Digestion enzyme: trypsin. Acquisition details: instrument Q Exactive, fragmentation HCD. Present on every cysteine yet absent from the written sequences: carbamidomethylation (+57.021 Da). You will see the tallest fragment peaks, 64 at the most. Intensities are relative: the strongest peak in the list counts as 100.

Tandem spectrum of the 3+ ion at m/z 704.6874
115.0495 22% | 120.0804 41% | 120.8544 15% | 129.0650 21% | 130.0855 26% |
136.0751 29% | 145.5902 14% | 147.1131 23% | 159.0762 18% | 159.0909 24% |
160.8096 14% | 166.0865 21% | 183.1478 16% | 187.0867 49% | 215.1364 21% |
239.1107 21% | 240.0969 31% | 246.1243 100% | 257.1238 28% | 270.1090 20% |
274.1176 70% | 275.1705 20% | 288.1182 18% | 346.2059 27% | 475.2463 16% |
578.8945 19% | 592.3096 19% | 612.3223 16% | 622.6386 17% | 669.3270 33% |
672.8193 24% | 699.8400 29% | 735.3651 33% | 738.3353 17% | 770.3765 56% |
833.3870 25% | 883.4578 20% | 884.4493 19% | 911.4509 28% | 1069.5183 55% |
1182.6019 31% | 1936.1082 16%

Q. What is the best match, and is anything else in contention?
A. {"SWQQLASELGEITGHEAGAK": "99%"}

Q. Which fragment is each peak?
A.
ion	m/z
internal AG	129.07
y_1-NH3	130.09
y_1	147.11
internal AS	159.08
imm W	159.09
internal IT	215.14
a_2	246.12
internal QQ	257.12
internal ASE-H2O	270.11
b_2	274.12
y_3	275.17
internal ASE	288.12
y_4	346.21
y_5	475.25
y_7	669.33
y_14++	699.84
y_15++	735.37
y_8	770.38
y_9	883.46
y_18-NH3++	911.45
y_11	1069.52
y_12	1182.60